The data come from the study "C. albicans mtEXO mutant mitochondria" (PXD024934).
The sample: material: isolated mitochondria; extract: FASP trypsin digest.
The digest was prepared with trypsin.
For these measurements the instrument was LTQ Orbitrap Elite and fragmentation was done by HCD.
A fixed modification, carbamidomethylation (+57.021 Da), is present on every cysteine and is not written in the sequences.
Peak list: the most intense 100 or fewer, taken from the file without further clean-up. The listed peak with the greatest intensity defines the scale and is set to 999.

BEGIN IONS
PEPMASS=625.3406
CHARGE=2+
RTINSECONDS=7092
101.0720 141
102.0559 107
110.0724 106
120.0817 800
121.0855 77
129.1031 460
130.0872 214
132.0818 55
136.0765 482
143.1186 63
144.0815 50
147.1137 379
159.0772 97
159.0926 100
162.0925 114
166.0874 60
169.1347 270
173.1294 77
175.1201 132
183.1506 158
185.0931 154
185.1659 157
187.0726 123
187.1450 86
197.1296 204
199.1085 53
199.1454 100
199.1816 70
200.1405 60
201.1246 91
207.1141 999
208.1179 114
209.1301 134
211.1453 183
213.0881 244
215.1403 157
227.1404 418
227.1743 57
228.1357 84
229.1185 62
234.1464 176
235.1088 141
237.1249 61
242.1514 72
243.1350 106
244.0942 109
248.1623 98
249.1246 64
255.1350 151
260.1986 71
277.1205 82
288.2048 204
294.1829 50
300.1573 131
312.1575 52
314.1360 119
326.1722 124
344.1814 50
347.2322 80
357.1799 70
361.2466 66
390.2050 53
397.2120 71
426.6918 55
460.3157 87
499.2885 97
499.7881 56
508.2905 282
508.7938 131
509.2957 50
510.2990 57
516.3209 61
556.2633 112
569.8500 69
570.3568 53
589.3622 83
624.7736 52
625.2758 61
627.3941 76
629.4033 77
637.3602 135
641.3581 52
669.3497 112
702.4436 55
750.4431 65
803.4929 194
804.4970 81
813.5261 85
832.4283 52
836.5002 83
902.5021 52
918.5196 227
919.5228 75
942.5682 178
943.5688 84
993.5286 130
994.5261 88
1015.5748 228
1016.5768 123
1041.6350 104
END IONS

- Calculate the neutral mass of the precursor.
  Subtract 1.00728 from the m/z and multiply the result by 2: 1248.667 Da.

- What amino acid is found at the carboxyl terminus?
  That is lysine (K).

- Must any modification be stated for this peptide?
  No modifications to list.

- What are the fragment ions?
  147.1137 y1 +K
234.1464 y2 +S
347.2322 y3 +L
460.3157 y4 +L
589.3622 y5 +E
702.4436 y6 +L
803.4929 y7 +T
918.5196 y8 +D
1015.5748 y9 +P
508.2905 y9^2
235.1088 b2 +SF
129.1031 y1-H2O
130.0872 y1-NH3
499.2885 y9-H2O^2
207.1141 a2
314.1360 int PDT
326.1722 int TLE-H2O
344.1814 int TLE
556.2633 int PDTLE
669.3497 int PDTLEL
102.0559 immonium E
120.0817 immonium F
121.0855 immonium F iso1
208.1179 a2 iso1
499.7881 y9-H2O^2 iso1
508.7938 y9^2 iso1
509.2957 y9^2 iso2
804.4970 y7 iso1
919.5228 y8 iso1
1016.5768 y9 iso1

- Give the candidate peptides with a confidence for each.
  {"SFPDTLELLSK": "99%"}

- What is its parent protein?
  Cullin-associated NEDD8-dissociated protein 1 (TIP120, Q5ADW3), residues 391 to 401.

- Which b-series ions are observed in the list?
  b2.

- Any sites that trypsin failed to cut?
  The peptide contains none.

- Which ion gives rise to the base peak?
  m/z 207.1141 = a2; the first 2 residues (SF), charge 1+, minus CO.